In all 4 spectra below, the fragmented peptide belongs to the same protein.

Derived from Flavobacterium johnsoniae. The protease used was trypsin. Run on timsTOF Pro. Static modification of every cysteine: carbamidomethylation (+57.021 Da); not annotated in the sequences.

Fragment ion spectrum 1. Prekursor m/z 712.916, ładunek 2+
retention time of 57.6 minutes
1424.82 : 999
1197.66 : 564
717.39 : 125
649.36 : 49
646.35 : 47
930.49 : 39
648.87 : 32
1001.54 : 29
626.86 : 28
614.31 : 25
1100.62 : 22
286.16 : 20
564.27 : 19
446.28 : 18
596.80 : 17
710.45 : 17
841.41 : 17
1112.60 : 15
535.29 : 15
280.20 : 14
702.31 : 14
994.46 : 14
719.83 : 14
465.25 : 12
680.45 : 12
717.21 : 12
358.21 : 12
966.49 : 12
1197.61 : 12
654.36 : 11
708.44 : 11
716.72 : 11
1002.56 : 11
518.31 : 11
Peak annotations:
446.28: y4
646.35: y6 +EA
717.39: y7 +A
930.49: y9 +NV
1001.54: y10 +A
1100.62: y11 +V
1197.66: y12 +P
648.87: y13^2+ +V
708.44: b7
680.45: a7
1424.82: parent
Top hit: KVPVANVAEALTGR
Confidence: firm

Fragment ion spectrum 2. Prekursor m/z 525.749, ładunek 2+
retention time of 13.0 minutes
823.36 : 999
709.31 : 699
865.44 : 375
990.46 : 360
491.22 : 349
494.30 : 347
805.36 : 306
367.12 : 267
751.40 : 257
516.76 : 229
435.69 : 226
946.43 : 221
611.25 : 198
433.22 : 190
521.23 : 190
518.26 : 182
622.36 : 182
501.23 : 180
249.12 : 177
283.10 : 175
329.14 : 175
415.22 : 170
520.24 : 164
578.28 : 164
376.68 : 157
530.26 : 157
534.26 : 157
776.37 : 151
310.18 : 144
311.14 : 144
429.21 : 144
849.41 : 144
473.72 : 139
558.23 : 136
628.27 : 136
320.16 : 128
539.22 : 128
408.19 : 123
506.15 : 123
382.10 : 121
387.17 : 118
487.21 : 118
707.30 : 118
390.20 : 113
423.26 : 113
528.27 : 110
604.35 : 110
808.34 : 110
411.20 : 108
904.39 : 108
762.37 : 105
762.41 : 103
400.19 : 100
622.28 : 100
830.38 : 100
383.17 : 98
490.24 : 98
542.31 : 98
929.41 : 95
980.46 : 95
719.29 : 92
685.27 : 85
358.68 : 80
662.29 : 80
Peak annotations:
390.20: y4
521.23: y5 +M
622.28: y6 +T
709.31: y7 +S
823.36: y8 +N
429.21: b4
530.26: b5 +T
904.39: b9
805.36: y8-H2O
411.20: b4-H2O
Top hit: NLNSTMADGK
Confidence: firm

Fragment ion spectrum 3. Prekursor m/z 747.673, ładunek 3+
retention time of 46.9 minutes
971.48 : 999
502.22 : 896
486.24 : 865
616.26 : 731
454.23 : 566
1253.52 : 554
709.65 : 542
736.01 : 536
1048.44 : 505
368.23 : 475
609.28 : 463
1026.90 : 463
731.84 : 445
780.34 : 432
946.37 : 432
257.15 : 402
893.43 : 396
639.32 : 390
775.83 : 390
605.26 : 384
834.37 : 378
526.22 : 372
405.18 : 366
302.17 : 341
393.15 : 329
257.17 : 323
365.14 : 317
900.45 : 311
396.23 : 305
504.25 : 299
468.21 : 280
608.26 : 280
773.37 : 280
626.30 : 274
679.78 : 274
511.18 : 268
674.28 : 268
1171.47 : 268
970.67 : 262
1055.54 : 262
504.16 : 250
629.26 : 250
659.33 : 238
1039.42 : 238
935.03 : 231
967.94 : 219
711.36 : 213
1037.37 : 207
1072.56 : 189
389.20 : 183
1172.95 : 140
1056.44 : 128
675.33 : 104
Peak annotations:
405.18: y3 +DDR
502.22: y4 +P
616.26: y5 +N
1056.44: y8 +NYY
1171.47: y9 +D
834.37: y14^2+
302.17: b3 +SLT
389.20: b4 +S
675.33: b7 +QGT
900.45: b9 +PQ
971.48: b10 +A
1039.42: y8-NH3
1253.52: y10-NH3
396.23: int PQAV
Top hit: SLTSQGTPQAVDNYYNPDDR
Confidence: firm

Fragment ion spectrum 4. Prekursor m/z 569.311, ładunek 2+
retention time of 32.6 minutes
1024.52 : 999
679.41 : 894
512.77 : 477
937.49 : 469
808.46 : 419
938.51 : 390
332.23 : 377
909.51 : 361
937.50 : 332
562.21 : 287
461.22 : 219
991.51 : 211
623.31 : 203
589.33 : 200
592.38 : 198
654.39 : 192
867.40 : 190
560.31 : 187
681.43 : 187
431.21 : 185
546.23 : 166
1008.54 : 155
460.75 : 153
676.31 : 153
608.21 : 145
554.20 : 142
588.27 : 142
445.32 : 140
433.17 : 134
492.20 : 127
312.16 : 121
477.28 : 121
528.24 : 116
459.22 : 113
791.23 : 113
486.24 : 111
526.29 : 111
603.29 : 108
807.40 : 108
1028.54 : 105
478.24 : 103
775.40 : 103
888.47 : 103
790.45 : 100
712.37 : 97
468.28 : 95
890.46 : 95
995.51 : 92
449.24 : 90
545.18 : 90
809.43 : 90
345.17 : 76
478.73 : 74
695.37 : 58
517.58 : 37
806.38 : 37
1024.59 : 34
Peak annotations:
332.23: y3 +KGK
445.32: y4 +L
592.38: y5 +F
679.41: y6 +S
808.46: y7 +E
937.50: y8 +E
1024.52: y9 +S
512.77: y9^2+
546.23: b5
806.38: b7 +FL
991.51: b9 +KG
790.45: y7-H2O
312.16: b3-H2O
560.31: parent-H2O^2+
938.51: y8 iso1
Top hit: ISEESFLKGK
Confidence: firm

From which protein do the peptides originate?
TonB-linked outer membrane protein, SusC/RagA family (SAMN05444388_103166, A0A1M5KPX7).

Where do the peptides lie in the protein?
KVPVANVAEALTGR (142-155), SLTSQGTPQAVDNYYNPDDR (571-590), ISEESFLKGK (638-647), NLNSTMADGK (945-954).

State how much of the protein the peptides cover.
Residues covered: 54; residues in the protein: 1080; coverage: 5%.